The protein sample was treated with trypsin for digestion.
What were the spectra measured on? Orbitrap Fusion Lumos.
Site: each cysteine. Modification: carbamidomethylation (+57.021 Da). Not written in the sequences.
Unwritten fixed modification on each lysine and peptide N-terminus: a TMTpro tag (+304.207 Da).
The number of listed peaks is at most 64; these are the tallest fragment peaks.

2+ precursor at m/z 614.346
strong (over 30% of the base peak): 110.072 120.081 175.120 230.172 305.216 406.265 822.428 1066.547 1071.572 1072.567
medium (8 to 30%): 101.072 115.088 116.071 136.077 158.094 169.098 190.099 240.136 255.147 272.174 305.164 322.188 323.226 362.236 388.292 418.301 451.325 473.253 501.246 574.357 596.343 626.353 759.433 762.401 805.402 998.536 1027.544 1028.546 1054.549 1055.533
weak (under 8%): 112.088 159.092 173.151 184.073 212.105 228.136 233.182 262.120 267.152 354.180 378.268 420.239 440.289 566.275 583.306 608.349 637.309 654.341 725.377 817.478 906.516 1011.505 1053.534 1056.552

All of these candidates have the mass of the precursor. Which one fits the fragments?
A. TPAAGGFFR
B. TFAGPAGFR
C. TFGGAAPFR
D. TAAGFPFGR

Candidate A.

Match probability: 99%
Interpreted peaks: 175.120 y1 | 322.188 y2 | 583.306 y5 | 654.341 y6 | 725.377 y7 | 822.428 y8 | 406.265 b1 | 574.357 b3 | 759.433 b6 | 906.516 b7 | 158.094 y1-NH3 | 305.164 y2-NH3 | 566.275 y5-NH3 | 637.309 y6-NH3 | 805.402 y8-NH3 | 378.268 a1 | 240.136 int PAA | 262.120 int GGF | 354.180 int PAAGG | 501.246 int PAAGGF | 112.088 immonium R-NH3 | 120.081 immonium F | 305.216 whole tag